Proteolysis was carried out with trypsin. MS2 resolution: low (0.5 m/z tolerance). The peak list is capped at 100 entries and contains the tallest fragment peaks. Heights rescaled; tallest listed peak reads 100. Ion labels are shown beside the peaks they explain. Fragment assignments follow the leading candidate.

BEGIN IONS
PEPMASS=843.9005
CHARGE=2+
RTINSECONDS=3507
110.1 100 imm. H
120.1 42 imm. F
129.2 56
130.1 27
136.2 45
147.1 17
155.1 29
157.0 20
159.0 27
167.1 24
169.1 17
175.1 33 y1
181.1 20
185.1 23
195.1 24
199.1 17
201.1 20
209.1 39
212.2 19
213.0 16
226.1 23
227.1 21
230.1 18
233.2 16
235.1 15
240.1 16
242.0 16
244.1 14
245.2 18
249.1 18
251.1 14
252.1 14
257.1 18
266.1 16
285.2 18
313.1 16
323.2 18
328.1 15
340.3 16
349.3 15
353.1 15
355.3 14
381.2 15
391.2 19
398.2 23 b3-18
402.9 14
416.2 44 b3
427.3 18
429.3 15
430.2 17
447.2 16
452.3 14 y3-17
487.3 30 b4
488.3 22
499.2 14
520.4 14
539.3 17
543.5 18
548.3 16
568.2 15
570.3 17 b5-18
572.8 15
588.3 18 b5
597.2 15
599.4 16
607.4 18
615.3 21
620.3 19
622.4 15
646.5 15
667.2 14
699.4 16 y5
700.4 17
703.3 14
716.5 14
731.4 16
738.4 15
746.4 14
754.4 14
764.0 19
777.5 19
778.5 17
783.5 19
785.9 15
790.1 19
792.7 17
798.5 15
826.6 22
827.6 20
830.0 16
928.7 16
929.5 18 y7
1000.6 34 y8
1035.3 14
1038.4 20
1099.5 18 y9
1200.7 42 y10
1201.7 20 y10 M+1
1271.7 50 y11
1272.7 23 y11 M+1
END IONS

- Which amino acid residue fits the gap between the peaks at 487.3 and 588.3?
  It works out to 101.0, which fits threonine (T) (residue mass 101.0).

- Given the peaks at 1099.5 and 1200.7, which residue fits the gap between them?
  A gap of 101.2 fits threonine (T), residue mass 101.0.

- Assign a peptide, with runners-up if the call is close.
  MFHATVATETEFFR (prob. 99%)

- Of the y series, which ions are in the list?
  y1, y5, y7, y8, y9, y10 and y11.

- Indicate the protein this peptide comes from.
  Pyrin and HIN domain-containing protein 1-like (Ifi214, Q504N7), residues 255 to 268 (other genes whose proteins hold it: 5).

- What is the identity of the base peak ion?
  m/z 110.1 is assigned as imm. H, that is, the immonium ion of histidine.